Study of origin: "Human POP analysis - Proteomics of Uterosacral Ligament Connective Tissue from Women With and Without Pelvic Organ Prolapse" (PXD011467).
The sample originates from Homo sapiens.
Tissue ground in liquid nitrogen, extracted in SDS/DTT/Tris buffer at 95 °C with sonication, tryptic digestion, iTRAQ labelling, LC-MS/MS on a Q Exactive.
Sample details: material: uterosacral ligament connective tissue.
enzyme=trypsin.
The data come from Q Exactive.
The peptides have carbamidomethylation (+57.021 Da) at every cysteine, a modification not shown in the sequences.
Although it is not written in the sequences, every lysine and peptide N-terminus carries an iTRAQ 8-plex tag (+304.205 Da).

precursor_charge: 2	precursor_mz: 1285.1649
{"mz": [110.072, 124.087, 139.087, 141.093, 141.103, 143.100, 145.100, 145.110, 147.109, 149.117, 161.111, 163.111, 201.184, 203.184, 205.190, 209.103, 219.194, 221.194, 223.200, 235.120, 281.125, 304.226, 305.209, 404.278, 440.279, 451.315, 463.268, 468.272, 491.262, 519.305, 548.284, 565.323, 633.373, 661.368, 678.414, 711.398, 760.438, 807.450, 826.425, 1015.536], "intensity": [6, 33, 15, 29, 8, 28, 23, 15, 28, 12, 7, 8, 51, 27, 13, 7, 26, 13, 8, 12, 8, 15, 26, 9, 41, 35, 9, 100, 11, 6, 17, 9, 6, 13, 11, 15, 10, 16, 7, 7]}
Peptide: YPIEHGIITNWDDMEK [0.90]
Mods: only the fixed ones | Formula: C102[13C]14H177N27[15N]2O34S | Calculated monoisotopic mass: 2568.3144 Da | Bonds covered: 7 of 15 | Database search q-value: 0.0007 | Observed mass: 2568.315 Da
Marked peaks: 451.315 y1, 711.398 y3, 826.425 y4, 468.272 b1, 565.323 b2, 678.414 b3, 807.450 b4, 440.279 a1, 110.072 H immonium, 305.209 intact tag